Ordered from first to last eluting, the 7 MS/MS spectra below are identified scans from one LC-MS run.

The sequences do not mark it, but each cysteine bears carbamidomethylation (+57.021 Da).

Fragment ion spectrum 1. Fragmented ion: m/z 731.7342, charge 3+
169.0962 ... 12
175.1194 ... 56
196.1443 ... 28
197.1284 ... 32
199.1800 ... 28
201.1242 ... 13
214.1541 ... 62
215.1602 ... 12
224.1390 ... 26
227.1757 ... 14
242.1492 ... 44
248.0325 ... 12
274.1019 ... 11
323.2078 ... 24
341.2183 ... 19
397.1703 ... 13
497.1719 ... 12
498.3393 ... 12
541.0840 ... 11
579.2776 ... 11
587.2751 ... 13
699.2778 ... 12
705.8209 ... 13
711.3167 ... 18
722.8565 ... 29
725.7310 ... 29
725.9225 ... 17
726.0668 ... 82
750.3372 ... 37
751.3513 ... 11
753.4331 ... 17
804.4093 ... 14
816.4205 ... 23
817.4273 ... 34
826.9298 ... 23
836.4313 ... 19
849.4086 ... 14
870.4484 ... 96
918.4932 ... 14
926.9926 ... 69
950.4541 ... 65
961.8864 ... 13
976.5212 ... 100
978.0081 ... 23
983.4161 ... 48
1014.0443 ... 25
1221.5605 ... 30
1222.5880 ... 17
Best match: QIVISSDRPPKEIPTLEDR (prob. 90%)
Peak assignments:
169.0962 ... 12 "?"
175.1194 ... 56 "y1"
196.1443 ... 28 "?"
197.1284 ... 32 "?"
199.1800 ... 28 "?"
201.1242 ... 13 "internal IS"
214.1541 ... 62 "a2"
215.1602 ... 12 "?"
224.1390 ... 26 "b2-H2O"
227.1757 ... 14 "?"
242.1492 ... 44 "b2"
248.0325 ... 12 "?"
274.1019 ... 11 "?"
323.2078 ... 24 "b3-H2O"
341.2183 ... 19 "b3"
397.1703 ... 13 "?"
497.1719 ... 12 "?"
498.3393 ... 12 "?"
541.0840 ... 11 "?"
579.2776 ... 11 "?"
587.2751 ... 13 "?"
699.2778 ... 12 "?"
705.8209 ... 13 "?"
711.3167 ... 18 "?"
722.8565 ... 29 "?"
725.7310 ... 29 "precursor-H2O^3"
725.9225 ... 17 "?"
726.0668 ... 82 "precursor-NH3^3"
750.3372 ... 37 "?"
751.3513 ... 11 "?"
753.4331 ... 17 "?"
804.4093 ... 14 "?"
816.4205 ... 23 "?"
817.4273 ... 34 "?"
826.9298 ... 23 "y14^2"
836.4313 ... 19 "?"
849.4086 ... 14 "?"
870.4484 ... 96 "y15^2"
918.4932 ... 14 "?"
926.9926 ... 69 "y16^2"
950.4541 ... 65 "?"
961.8864 ... 13 "?"
976.5212 ... 100 "y17^2"
978.0081 ... 23 "?"
983.4161 ... 48 "?"
1014.0443 ... 25 "?"
1221.5605 ... 30 "?"
1222.5880 ... 17 "?"
Likely also present: QLDGVTVYGPEER, 2+, precursor 731.86. Ions: y5 587.2751, y6 750.3372, y7 849.4086, y8 950.4541

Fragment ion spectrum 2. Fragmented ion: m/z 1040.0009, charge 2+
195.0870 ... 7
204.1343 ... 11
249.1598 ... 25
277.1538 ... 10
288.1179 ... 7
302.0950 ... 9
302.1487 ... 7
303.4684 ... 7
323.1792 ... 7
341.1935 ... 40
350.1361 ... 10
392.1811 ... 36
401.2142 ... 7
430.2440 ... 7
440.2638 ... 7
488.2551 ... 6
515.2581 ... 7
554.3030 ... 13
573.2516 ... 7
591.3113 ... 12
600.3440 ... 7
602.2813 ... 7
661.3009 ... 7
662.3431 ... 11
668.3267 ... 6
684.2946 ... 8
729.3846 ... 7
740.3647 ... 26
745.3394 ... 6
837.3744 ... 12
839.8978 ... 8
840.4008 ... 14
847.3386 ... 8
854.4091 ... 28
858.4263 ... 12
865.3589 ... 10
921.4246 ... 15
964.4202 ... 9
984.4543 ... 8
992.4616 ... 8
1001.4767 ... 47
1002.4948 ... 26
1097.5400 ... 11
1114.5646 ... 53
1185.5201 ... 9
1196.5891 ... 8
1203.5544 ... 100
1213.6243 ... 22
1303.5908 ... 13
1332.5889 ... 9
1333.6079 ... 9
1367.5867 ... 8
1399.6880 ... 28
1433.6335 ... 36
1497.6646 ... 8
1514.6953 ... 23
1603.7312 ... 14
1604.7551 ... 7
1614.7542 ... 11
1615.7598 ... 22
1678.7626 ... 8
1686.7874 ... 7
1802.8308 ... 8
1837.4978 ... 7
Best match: ALGSFGLTEPNAGSDAGGTQTK (prob. 90%)
Peak assignments:
195.0870 ... 7 "?"
204.1343 ... 11 "?"
249.1598 ... 25 "?"
277.1538 ... 10 "?"
288.1179 ... 7 "?"
302.0950 ... 9 "?"
302.1487 ... 7 "?"
303.4684 ... 7 "?"
323.1792 ... 7 "?"
341.1935 ... 40 "?"
350.1361 ... 10 "?"
392.1811 ... 36 "?"
401.2142 ... 7 "?"
430.2440 ... 7 "?"
440.2638 ... 7 "?"
488.2551 ... 6 "?"
515.2581 ... 7 "b6-H2O"
554.3030 ... 13 "?"
573.2516 ... 7 "?"
591.3113 ... 12 "y6"
600.3440 ... 7 "?"
602.2813 ... 7 "y13^2"
661.3009 ... 7 "?"
662.3431 ... 11 "y7"
668.3267 ... 6 "?"
684.2946 ... 8 "?"
729.3846 ... 7 "b8-H2O"
740.3647 ... 26 "?"
745.3394 ... 6 "?"
837.3744 ... 12 "?"
839.8978 ... 8 "?"
840.4008 ... 14 "?"
847.3386 ... 8 "?"
854.4091 ... 28 "?"
858.4263 ... 12 "b9-H2O"
865.3589 ... 10 "?"
921.4246 ... 15 "y10"
964.4202 ... 9 "?"
984.4543 ... 8 "?"
992.4616 ... 8 "y11"
1001.4767 ... 47 "?"
1002.4948 ... 26 "?"
1097.5400 ... 11 "?"
1114.5646 ... 53 "?"
1185.5201 ... 9 "?"
1196.5891 ... 8 "?"
1203.5544 ... 100 "y13"
1213.6243 ... 22 "?"
1303.5908 ... 13 "?"
1332.5889 ... 9 "y14"
1333.6079 ... 9 "?"
1367.5867 ... 8 "?"
1399.6880 ... 28 "?"
1433.6335 ... 36 "y15"
1497.6646 ... 8 "?"
1514.6953 ... 23 "?"
1603.7312 ... 14 "y17"
1604.7551 ... 7 "?"
1614.7542 ... 11 "?"
1615.7598 ... 22 "?"
1678.7626 ... 8 "?"
1686.7874 ... 7 "?"
1802.8308 ... 8 "?"
1837.4978 ... 7 "?"
Likely also present: LYDATDGEVLFNGENVHGK, 2+, precursor 1039.50. Ions: y2 204.1343, b2 277.1538, y3 341.1935, b3 392.1811, y5 554.3030, y7 740.3647, y8 854.4091, b8 865.3589, b9 964.4202, y9 1001.4767, y10 1114.5646, y11 1213.6243, y13 1399.6880, y15 1615.7598

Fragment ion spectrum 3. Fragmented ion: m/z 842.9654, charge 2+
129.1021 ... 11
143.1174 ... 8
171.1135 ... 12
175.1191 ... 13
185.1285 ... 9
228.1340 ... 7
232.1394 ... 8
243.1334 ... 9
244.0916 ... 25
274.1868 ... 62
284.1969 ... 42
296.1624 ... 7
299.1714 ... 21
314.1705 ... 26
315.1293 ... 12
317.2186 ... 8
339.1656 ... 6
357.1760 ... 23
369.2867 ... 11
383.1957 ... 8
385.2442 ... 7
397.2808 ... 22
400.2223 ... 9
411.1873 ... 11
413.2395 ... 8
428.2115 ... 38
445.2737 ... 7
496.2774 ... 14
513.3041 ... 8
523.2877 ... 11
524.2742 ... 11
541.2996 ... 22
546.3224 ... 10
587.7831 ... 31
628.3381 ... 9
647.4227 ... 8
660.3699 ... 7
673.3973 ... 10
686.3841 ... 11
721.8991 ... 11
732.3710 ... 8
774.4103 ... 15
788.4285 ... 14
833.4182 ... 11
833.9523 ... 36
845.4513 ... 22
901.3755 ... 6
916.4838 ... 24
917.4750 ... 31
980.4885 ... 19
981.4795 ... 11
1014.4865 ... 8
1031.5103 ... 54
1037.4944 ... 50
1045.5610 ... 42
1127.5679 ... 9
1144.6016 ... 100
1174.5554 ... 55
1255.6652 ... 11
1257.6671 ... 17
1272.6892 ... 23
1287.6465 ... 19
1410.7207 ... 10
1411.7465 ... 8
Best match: ELAVQVKEDITNIGR (prob. 99%)
Peak assignments:
129.1021 ... 11 "?"
143.1174 ... 8 "?"
171.1135 ... 12 "?"
175.1191 ... 13 "y1"
185.1285 ... 9 "?"
228.1340 ... 7 "?"
232.1394 ... 8 "y2"
243.1334 ... 9 "b2"
244.0916 ... 25 "?"
274.1868 ... 62 "?"
284.1969 ... 42 "internal LAV"
296.1624 ... 7 "b3-H2O"
299.1714 ... 21 "?"
314.1705 ... 26 "b3"
315.1293 ... 12 "?"
317.2186 ... 8 "?"
339.1656 ... 6 "?"
357.1760 ... 23 "?"
369.2867 ... 11 "?"
383.1957 ... 8 "?"
385.2442 ... 7 "a4"
397.2808 ... 22 "?"
400.2223 ... 9 "?"
411.1873 ... 11 "?"
413.2395 ... 8 "b4"
428.2115 ... 38 "?"
445.2737 ... 7 "?"
496.2774 ... 14 "?"
513.3041 ... 8 "a5"
523.2877 ... 11 "y9^2"
524.2742 ... 11 "b5-NH3"
541.2996 ... 22 "b5"
546.3224 ... 10 "?"
587.7831 ... 31 "?"
628.3381 ... 9 "y11-NH3^2"
647.4227 ... 8 "?"
660.3699 ... 7 "?"
673.3973 ... 10 "y6"
686.3841 ... 11 "y12^2"
721.8991 ... 11 "y13^2"
732.3710 ... 8 "?"
774.4103 ... 15 "?"
788.4285 ... 14 "y7"
833.4182 ... 11 "?"
833.9523 ... 36 "precursor-H2O^2"
845.4513 ... 22 "?"
901.3755 ... 6 "?"
916.4838 ... 24 "?"
917.4750 ... 31 "y8"
980.4885 ... 19 "?"
981.4795 ... 11 "?"
1014.4865 ... 8 "?"
1031.5103 ... 54 "?"
1037.4944 ... 50 "?"
1045.5610 ... 42 "y9"
1127.5679 ... 9 "?"
1144.6016 ... 100 "?"
1174.5554 ... 55 "?"
1255.6652 ... 11 "y11-NH3"
1257.6671 ... 17 "?"
1272.6892 ... 23 "y11"
1287.6465 ... 19 "?"
1410.7207 ... 10 "?"
1411.7465 ... 8 "?"
Likely also present: LANEILDAANNTGAAVK, 2+, precursor 842.95. Ions: b2 185.1285, b3 299.1714, y3 317.2186, b4 428.2115, y5 445.2737, y6 546.3224, y7 660.3699, y8 774.4103, y9 845.4513, y10 916.4838, y11 1031.5103, y12 1144.6016

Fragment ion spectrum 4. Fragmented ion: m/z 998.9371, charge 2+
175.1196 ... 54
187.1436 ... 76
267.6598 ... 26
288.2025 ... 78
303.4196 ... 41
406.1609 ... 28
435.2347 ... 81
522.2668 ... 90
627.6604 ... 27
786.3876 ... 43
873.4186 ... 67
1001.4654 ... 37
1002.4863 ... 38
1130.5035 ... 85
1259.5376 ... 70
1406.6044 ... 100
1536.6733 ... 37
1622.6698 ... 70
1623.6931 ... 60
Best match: TLCSEFEEQSTYSPYR (prob. 99%)
Peak assignments:
175.1196 ... 54 "y1"
187.1436 ... 76 "a2"
267.6598 ... 26 "?"
288.2025 ... 78 "?"
303.4196 ... 41 "?"
406.1609 ... 28 "internal EFE"
435.2347 ... 81 "y3"
522.2668 ... 90 "y4"
627.6604 ... 27 "?"
786.3876 ... 43 "y6"
873.4186 ... 67 "y7"
1001.4654 ... 37 "y8"
1002.4863 ... 38 "?"
1130.5035 ... 85 "y9"
1259.5376 ... 70 "y10"
1406.6044 ... 100 "y11"
1536.6733 ... 37 "?"
1622.6698 ... 70 "y13"
1623.6931 ... 60 "?"

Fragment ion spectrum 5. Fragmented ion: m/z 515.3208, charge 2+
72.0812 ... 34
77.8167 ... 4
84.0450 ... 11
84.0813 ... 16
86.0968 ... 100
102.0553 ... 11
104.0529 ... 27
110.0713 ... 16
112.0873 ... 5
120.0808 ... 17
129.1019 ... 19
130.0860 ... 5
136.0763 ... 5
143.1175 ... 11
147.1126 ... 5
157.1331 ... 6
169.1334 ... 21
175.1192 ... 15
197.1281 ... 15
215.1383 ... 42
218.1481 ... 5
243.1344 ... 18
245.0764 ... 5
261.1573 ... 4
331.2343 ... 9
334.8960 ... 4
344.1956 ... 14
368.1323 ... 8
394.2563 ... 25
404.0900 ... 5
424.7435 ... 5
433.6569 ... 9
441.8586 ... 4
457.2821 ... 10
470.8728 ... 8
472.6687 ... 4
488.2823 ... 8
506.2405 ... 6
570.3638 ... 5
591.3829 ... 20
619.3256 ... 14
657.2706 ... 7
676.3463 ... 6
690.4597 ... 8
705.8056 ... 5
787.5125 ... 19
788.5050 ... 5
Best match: LEPVFILAK (prob. 99%)
Peak assignments:
72.0812 ... 34 "immonium V"
77.8167 ... 4 "?"
84.0450 ... 11 "immonium E-H2O"
84.0813 ... 16 "immonium K-NH3"
86.0968 ... 100 "immonium L/I"
102.0553 ... 11 "immonium E"
104.0529 ... 27 "?"
110.0713 ... 16 "?"
112.0873 ... 5 "?"
120.0808 ... 17 "immonium F"
129.1019 ... 19 "y1-H2O"
130.0860 ... 5 "y1-NH3"
136.0763 ... 5 "?"
143.1175 ... 11 "?"
147.1126 ... 5 "y1"
157.1331 ... 6 "?"
169.1334 ... 21 "internal PV-CO"
175.1192 ... 15 "?"
197.1281 ... 15 "internal PV"
215.1383 ... 42 "a2"
218.1481 ... 5 "y2"
243.1344 ... 18 "b2"
245.0764 ... 5 "?"
261.1573 ... 4 "internal FI"
331.2343 ... 9 "y3"
334.8960 ... 4 "?"
344.1956 ... 14 "internal PVF"
368.1323 ... 8 "?"
394.2563 ... 25 "y7^2"
404.0900 ... 5 "?"
424.7435 ... 5 "?"
433.6569 ... 9 "?"
441.8586 ... 4 "?"
457.2821 ... 10 "internal PVFI"
470.8728 ... 8 "?"
472.6687 ... 4 "?"
488.2823 ... 8 "?"
506.2405 ... 6 "?"
570.3638 ... 5 "internal PVFIL"
591.3829 ... 20 "y5"
619.3256 ... 14 "?"
657.2706 ... 7 "?"
676.3463 ... 6 "?"
690.4597 ... 8 "y6"
705.8056 ... 5 "?"
787.5125 ... 19 "y7"
788.5050 ... 5 "?"

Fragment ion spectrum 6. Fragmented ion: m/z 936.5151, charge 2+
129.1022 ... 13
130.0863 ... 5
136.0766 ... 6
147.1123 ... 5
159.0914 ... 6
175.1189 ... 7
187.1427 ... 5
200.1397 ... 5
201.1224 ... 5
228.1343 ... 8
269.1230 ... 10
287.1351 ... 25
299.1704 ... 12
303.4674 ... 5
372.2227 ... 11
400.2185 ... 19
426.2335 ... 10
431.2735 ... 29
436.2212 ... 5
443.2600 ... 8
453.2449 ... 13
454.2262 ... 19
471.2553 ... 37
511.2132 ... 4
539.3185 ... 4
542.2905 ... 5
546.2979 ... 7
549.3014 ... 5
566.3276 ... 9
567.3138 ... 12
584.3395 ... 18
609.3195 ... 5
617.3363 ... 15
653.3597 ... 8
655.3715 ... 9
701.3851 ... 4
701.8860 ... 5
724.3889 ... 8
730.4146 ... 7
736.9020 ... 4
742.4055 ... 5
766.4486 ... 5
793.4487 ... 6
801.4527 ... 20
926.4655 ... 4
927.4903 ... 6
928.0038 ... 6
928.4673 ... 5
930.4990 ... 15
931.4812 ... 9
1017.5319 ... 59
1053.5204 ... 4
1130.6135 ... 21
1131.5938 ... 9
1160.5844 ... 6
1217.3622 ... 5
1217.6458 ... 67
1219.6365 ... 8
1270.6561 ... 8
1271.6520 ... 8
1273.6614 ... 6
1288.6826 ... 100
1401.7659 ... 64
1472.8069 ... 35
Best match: ATNLAIASISEAIADAGRK (prob. 99%)
Peak assignments:
129.1022 ... 13 "y1-H2O"
130.0863 ... 5 "y1-NH3"
136.0766 ... 6 "?"
147.1123 ... 5 "y1"
159.0914 ... 6 "?"
175.1189 ... 7 "?"
187.1427 ... 5 "?"
200.1397 ... 5 "internal NL-CO"
201.1224 ... 5 "internal SI"
228.1343 ... 8 "internal NL"
269.1230 ... 10 "b3-H2O"
287.1351 ... 25 "b3"
299.1704 ... 12 "internal NLA"
303.4674 ... 5 "?"
372.2227 ... 11 "a4"
400.2185 ... 19 "b4"
426.2335 ... 10 "?"
431.2735 ... 29 "y4"
436.2212 ... 5 "?"
443.2600 ... 8 "a5"
453.2449 ... 13 "b5-H2O"
454.2262 ... 19 "b5-NH3"
471.2553 ... 37 "b5"
511.2132 ... 4 "?"
539.3185 ... 4 "?"
542.2905 ... 5 "?"
546.2979 ... 7 "y5"
549.3014 ... 5 "?"
566.3276 ... 9 "b6-H2O"
567.3138 ... 12 "b6-NH3"
584.3395 ... 18 "b6"
609.3195 ... 5 "y12^2"
617.3363 ... 15 "y6"
653.3597 ... 8 "?"
655.3715 ... 9 "b7"
701.3851 ... 4 "y14^2"
701.8860 ... 5 "y14^2+i"
724.3889 ... 8 "b8-H2O"
730.4146 ... 7 "y7"
736.9020 ... 4 "y15^2"
742.4055 ... 5 "b8"
766.4486 ... 5 "?"
793.4487 ... 6 "y16^2"
801.4527 ... 20 "y8"
926.4655 ... 4 "?"
927.4903 ... 6 "?"
928.0038 ... 6 "precursor-NH3^2"
928.4673 ... 5 "?"
930.4990 ... 15 "y9"
931.4812 ... 9 "?"
1017.5319 ... 59 "y10"
1053.5204 ... 4 "?"
1130.6135 ... 21 "y11"
1131.5938 ... 9 "?"
1160.5844 ... 6 "?"
1217.3622 ... 5 "?"
1217.6458 ... 67 "y12"
1219.6365 ... 8 "?"
1270.6561 ... 8 "?"
1271.6520 ... 8 "y13-NH3"
1273.6614 ... 6 "?"
1288.6826 ... 100 "y13"
1401.7659 ... 64 "y14"
1472.8069 ... 35 "y15"

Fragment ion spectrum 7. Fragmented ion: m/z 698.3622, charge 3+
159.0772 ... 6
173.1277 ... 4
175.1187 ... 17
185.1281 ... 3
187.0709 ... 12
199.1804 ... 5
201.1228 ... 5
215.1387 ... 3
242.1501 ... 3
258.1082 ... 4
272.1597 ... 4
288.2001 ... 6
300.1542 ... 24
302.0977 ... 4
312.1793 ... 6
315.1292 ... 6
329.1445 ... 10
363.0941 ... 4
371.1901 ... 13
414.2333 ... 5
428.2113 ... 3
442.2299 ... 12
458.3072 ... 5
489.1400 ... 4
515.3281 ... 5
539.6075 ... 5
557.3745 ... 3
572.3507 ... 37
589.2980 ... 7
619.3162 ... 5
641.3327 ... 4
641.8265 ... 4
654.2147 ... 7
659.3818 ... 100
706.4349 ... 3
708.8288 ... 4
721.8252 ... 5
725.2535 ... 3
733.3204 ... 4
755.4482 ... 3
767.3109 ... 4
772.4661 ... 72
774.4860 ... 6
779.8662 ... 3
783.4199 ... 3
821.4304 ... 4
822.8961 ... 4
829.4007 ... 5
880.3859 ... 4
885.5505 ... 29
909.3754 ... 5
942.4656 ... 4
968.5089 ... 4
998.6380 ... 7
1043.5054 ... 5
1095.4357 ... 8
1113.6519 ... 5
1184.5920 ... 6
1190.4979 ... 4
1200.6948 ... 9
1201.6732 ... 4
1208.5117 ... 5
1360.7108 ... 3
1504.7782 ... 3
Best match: DAIAAFGSCSDLLISGNLIR (prob. 99%)
Peak assignments:
159.0772 ... 6 "a2"
173.1277 ... 4 "internal IS-CO"
175.1187 ... 17 "y1"
185.1281 ... 3 "internal AI"
187.0709 ... 12 "b2"
199.1804 ... 5 "?"
201.1228 ... 5 "internal IS"
215.1387 ... 3 "?"
242.1501 ... 3 "?"
258.1082 ... 4 "?"
272.1597 ... 4 "a3"
288.2001 ... 6 "y2"
300.1542 ... 24 "b3"
302.0977 ... 4 "?"
312.1793 ... 6 "?"
315.1292 ... 6 "?"
329.1445 ... 10 "?"
363.0941 ... 4 "internal CSD"
371.1901 ... 13 "b4"
414.2333 ... 5 "a5"
428.2113 ... 3 "?"
442.2299 ... 12 "b5"
458.3072 ... 5 "?"
489.1400 ... 4 "?"
515.3281 ... 5 "y4"
539.6075 ... 5 "?"
557.3745 ... 3 "?"
572.3507 ... 37 "y5"
589.2980 ... 7 "b6"
619.3162 ... 5 "?"
641.3327 ... 4 "?"
641.8265 ... 4 "?"
654.2147 ... 7 "?"
659.3818 ... 100 "y6"
706.4349 ... 3 "?"
708.8288 ... 4 "?"
721.8252 ... 5 "?"
725.2535 ... 3 "?"
733.3204 ... 4 "?"
755.4482 ... 3 "y7-NH3"
767.3109 ... 4 "?"
772.4661 ... 72 "y7"
774.4860 ... 6 "?"
779.8662 ... 3 "?"
783.4199 ... 3 "?"
821.4304 ... 4 "?"
822.8961 ... 4 "?"
829.4007 ... 5 "?"
880.3859 ... 4 "?"
885.5505 ... 29 "y8"
909.3754 ... 5 "?"
942.4656 ... 4 "?"
968.5089 ... 4 "?"
998.6380 ... 7 "y9"
1043.5054 ... 5 "?"
1095.4357 ... 8 "b11"
1113.6519 ... 5 "y10"
1184.5920 ... 6 "?"
1190.4979 ... 4 "b12-H2O"
1200.6948 ... 9 "y11"
1201.6732 ... 4 "?"
1208.5117 ... 5 "b12"
1360.7108 ... 3 "y12"
1504.7782 ... 3 "y14"

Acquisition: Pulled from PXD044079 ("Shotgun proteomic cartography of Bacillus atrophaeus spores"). The sample was obtained from Bacillus atrophaeus ATCC 9372. Conditions of this sample: strain: ATCC 9372; material: spores; extract: SDS-PAGE single band, trypsin digest. The sample was digested using trypsin. Instrument | Q Exactive HF.